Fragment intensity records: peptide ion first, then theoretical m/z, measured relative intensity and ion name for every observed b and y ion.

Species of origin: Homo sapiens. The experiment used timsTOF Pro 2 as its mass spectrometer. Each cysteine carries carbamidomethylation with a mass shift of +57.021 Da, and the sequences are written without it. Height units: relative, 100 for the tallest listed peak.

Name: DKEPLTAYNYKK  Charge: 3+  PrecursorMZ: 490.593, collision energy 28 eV
438.271; 100.00 y3
583.309; 76.61 b5
715.377; 46.73 y5
244.129; 34.57 b2
684.356; 33.64 b6
887.462; 32.71 y7
598.285; 29.91 b10 2+
552.314; 9.34 y4

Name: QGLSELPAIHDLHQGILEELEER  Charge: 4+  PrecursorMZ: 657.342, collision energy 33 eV
1000.016; 100.00 y17 2+
804.373; 53.61 y6
917.457; 52.00 y7
546.288; 48.00 y4
675.331; 40.80 y5
608.314; 37.60 y10 2+
1087.563; 36.01 y9
1056.558; 33.59 y18 2+
1465.765; 32.79 y12
299.171; 29.59 b3
217.106; 28.81 y3 2+
725.383; 25.61 b7
859.429; 25.61 y14 2+
790.899; 24.00 y13 2+
433.204; 22.40 y3
515.246; 20.00 b5
1352.680; 18.40 y11
1030.542; 17.60 y8
915.971; 8.80 y15 2+
1046.563; 8.00 b10

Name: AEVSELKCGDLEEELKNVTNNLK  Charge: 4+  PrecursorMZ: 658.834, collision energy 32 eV
802.442; 100.00 y7
688.399; 83.06 y6
938.459; 75.88 y16 2+
374.240; 75.00 y3
201.087; 66.94 b2
589.330; 66.94 y5
295.169; 65.19 y5 2+
1202.572; 57.13 b11
586.835; 43.75 y10 2+
1002.507; 42.85 y17 2+
488.283; 38.40 y4
629.314; 37.50 b6
772.420; 37.50 y13 2+
1543.833; 34.81 y13
260.197; 32.15 y2
715.878; 30.35 y12 2+
829.933; 30.35 y14 2+
387.187; 29.47 b4
465.772; 26.78 y8 2+
651.357; 26.78 y11 2+
1059.049; 23.22 y18 2+
459.223; 19.64 b8 2+
522.314; 19.64 y9 2+
1043.621; 19.64 y9
1089.488; 19.64 b10
858.444; 18.75 y15 2+
1301.706; 18.75 y11
1172.663; 17.86 y10
930.537; 11.61 y8
974.461; 10.71 b9

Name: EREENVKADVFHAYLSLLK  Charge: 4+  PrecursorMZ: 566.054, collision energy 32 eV
536.257; 100.00 b9 2+
658.279; 78.03 b5
460.313; 75.59 y4
472.782; 69.53 y8 2+
544.236; 62.21 b4
727.855; 59.77 b12 2+
944.556; 58.54 y8
260.197; 53.66 y2
757.348; 48.78 b6
478.743; 46.34 b8 2+
659.325; 45.12 b11 2+
763.373; 43.90 b13 2+
546.316; 37.79 y9 2+
585.791; 31.71 b10 2+
688.882; 29.27 y12 2+
573.397; 14.64 y5
1170.575; 14.64 b10
1071.506; 13.42 b9
807.497; 12.19 y7

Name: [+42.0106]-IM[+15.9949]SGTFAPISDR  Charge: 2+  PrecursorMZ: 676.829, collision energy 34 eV
766.344; 100.00 b7
490.262; 91.75 y4
447.191; 85.89 b4
1178.540; 85.89 b11
658.352; 82.37 y6
548.238; 50.59 b5
906.468; 39.99 y8

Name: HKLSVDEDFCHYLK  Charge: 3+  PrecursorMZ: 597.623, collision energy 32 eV
560.319; 100.00 y4
462.725; 68.26 b8 2+
720.350; 56.35 y5
405.211; 50.78 b7 2+
613.761; 50.00 y9 2+
556.247; 44.43 y8 2+
663.295; 43.65 y10 2+
466.277; 42.07 b4
260.197; 40.48 y2
280.663; 40.48 y4 2+
616.274; 38.09 b10 2+
423.260; 35.72 y3
1231.541; 33.33 b10
340.690; 30.96 b6 2+
1531.663; 21.42 b12
379.245; 18.25 b3
680.373; 18.25 b6
565.346; 16.66 b5
867.418; 15.87 y6
684.804; 11.90 b11 2+
1325.583; 9.52 y10
763.353; 8.73 y12 2+
1111.488; 8.73 y8
924.442; 7.93 b8
982.445; 7.93 y7
1226.515; 7.93 y9

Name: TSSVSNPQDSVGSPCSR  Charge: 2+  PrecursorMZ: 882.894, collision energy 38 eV
519.234; 100.00 y4
663.288; 80.37 y6
576.262; 73.83 b6
606.266; 47.02 y5
1189.527; 45.24 y11
1003.433; 44.04 b10
801.374; 39.28 b8
916.401; 33.94 b9
422.182; 33.33 y3
1590.670; 32.15 b16
1246.555; 29.76 b13
1303.570; 28.56 y12
762.356; 26.20 y7
964.415; 25.59 y9
1092.474; 23.80 y10
849.388; 23.22 y8
262.151; 22.02 y2
375.187; 20.84 b4
462.219; 16.66 b5
673.315; 16.66 b7
276.119; 15.48 b3
1159.523; 13.70 b12
1390.602; 12.50 y13
1102.501; 5.95 b11
1343.607; 5.95 b14

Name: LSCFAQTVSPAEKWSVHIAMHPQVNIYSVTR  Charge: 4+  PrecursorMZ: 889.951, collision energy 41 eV
508.222; 100.00 b4
976.512; 100.00 y17 2+
657.352; 98.63 y11 2+
361.154; 95.95 b3
462.267; 70.26 y4
1079.584; 64.84 y9
951.526; 62.16 y8
1313.696; 55.42 y11
579.260; 54.05 b5
1176.637; 48.66 y10
932.996; 47.29 y16 2+
722.872; 37.84 y12 2+
588.822; 36.47 y10 2+
1233.639; 35.13 y21 2+
313.169; 31.08 y5 2+
625.330; 31.08 y5
540.296; 29.74 y9 2+
707.318; 14.87 b6
1069.552; 14.87 y18 2+
1425.740; 14.87 y25 2+
738.414; 13.51 y6
852.457; 13.51 y7
1282.166; 13.51 y22 2+
1325.682; 13.51 y23 2+
1515.774; 13.51 y13
1598.822; 13.51 y28 2+

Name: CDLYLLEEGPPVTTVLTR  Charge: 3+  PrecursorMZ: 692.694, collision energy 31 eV
690.414; 100.00 y6
886.536; 64.40 y8
492.298; 62.11 y9 2+
443.771; 59.08 y8 2+
389.251; 50.78 y3
520.809; 37.89 y10 2+
345.711; 37.11 y6 2+
585.330; 30.30 y11 2+
589.367; 27.27 y5
1093.487; 27.27 b9
1040.610; 22.73 y10
276.167; 17.42 y2
1386.661; 16.66 b12
907.423; 9.09 b7
665.296; 8.33 b5
488.319; 7.57 y4
789.483; 7.57 y7
983.588; 7.57 y9
1036.466; 7.57 b8
1190.540; 7.57 b10

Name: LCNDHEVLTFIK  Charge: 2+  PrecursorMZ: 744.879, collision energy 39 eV
769.293; 100.00 b6
868.362; 91.55 b7
508.313; 85.94 y4
274.122; 81.69 b2
621.397; 77.44 y5
407.265; 67.63 y3
260.197; 66.21 y2
1215.637; 66.21 y10
849.508; 56.35 y7
503.192; 49.29 b4
981.446; 36.62 b8
640.251; 33.81 b5
720.465; 33.81 y6
1229.562; 30.98 b10
1082.494; 28.17 b9
986.567; 14.09 y8
1101.594; 14.09 y9
1342.646; 14.09 b11

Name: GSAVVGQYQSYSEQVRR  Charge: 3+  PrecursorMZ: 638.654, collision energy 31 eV
576.791; 100.00 y9 2+
315.166; 82.47 b4
750.863; 79.83 y12 2+
216.098; 74.56 b3
599.315; 68.41 b7
512.762; 66.65 y8 2+
849.932; 60.55 y14 2+
885.450; 23.68 y15 2+
558.347; 22.80 y4
658.323; 20.18 y10 2+
722.352; 20.18 y11 2+
800.397; 19.30 y13 2+
1152.576; 18.42 y9
414.235; 9.65 b5
762.378; 8.77 b8
1315.639; 8.77 y10

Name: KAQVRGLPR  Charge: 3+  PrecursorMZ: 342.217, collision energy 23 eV
272.172; 100.00 y2
425.767; 81.59 b8 2+
448.775; 69.73 y8 2+
583.367; 56.59 b5
442.277; 47.36 y4
349.227; 19.74 y6 2+

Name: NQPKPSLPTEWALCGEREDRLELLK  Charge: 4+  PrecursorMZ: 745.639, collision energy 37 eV
443.771; 100.00 y7 2+
1256.647; 61.62 y21 2+
815.933; 52.54 y13 2+
1009.012; 48.49 y16 2+
243.109; 47.49 b2
679.375; 40.41 y11 2+
851.451; 37.38 y14 2+
765.425; 34.35 b7
944.491; 31.32 y15 2+
482.267; 30.30 b9 2+
1059.536; 28.27 y17 2+
963.526; 25.24 b9
862.478; 12.12 b8
1208.120; 12.12 y20 2+
675.346; 11.11 b12 2+
1092.568; 10.10 b10
1108.062; 10.10 y18 2+